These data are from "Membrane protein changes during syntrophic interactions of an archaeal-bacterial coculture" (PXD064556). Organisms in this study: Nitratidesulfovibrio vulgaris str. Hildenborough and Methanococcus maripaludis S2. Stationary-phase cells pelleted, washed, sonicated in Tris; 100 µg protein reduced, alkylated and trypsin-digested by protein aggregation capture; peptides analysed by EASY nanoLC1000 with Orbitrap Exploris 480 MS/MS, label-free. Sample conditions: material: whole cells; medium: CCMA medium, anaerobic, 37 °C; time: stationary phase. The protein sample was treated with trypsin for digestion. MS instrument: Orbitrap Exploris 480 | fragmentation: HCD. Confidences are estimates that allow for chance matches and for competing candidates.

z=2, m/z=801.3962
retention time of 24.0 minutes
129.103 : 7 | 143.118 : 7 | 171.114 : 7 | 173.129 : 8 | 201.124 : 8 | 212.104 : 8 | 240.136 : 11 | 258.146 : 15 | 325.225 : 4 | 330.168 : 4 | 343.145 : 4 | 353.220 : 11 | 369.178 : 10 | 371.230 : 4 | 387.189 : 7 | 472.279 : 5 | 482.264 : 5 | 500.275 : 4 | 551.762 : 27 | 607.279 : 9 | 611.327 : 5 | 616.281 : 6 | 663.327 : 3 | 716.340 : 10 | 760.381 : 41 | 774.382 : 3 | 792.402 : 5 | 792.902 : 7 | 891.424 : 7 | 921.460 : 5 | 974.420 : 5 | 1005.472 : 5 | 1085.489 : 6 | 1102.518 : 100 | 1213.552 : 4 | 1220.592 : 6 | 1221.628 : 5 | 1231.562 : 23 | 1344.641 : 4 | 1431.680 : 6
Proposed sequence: GISIEPNMPGMGRDK
Certainty: secure
Modified residues: none
Formula: C66H112N20O22S2
Matched intensity: 87%
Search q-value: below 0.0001
From protein: FG-GAP repeat protein (DVU_3190, Q725K4)
Species: Nitratidesulfovibrio vulgaris
Observed mass: 1600.778 Da
Stretches of unproven order: G1-I2, G10-K15
Interpreted peaks: {"y6": 663.327, "y7 +P": 760.381, "y8 +M": 891.424, "y9 +N": 1005.472, "y10 +P": 1102.518, "y10++": 551.762, "y11 +E": 1231.562, "y11++": 616.281, "y12 +I": 1344.641, "y13 +S": 1431.680, "y13++": 716.340, "b2 +GI": 171.114, "b3 +S": 258.146, "b4 +I": 371.230, "b5 +E": 500.275, "y1-H2O": 129.103, "y10-NH3": 1085.489, "y11-H2O": 1213.552, "y11-H2O++": 607.279, "b3-H2O": 240.136, "b4-H2O": 353.220, "b5-H2O": 482.264, "b9-H2O": 921.460, "a2": 143.118, "a5": 472.279, "internal-IS-CO": 173.129, "internal-IS": 201.124, "internal-PN": 212.104, "internal-SIE": 330.168, "internal-PNM": 343.145}